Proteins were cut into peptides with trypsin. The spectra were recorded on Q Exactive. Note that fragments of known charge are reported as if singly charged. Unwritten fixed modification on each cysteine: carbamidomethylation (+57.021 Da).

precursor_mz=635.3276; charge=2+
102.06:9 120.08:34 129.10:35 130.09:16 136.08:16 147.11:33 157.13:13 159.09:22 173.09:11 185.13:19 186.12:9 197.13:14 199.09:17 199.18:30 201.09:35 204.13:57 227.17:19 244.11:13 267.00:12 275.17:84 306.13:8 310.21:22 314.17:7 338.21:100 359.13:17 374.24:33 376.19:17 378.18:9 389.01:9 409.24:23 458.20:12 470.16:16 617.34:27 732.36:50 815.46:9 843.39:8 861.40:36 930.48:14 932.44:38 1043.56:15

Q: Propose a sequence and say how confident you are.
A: (-17.03)-QLLAEDGWVAGK (confidence 0.99)

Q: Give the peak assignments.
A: 147.11 (y1), 204.13 (y2), 275.17 (y3), 374.24 (y4), 617.34 (y6), 732.36 (y7), 861.40 (y8), 932.44 (y9), 338.21 (b3), 409.24 (b4), 129.10 (y1-18), 130.09 (y1-17), 186.12 (y2-18), 843.39 (y8-18), 197.13 (a2), 310.21 (a3), 157.13 (int. LA-28), 173.09 (int. AE-28), 185.13 (int. LA), 199.18 (int. LL-28), 201.09 (int. AE), 227.17 (int. LL), 244.11 (int. GW), 314.17 (int. LAE), 359.13 (int. DGW), 458.20 (int. DGWV), 102.06 (E immonium), 159.09 (W immonium)

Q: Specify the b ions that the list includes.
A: b3 and b4.

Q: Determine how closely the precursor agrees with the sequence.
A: m/z (calc) = 635.3273; error = +0.4 ppm.

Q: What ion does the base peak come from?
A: At m/z 338.21 the ion is b3, which denotes the first 3 residues (QLL), charge 1+.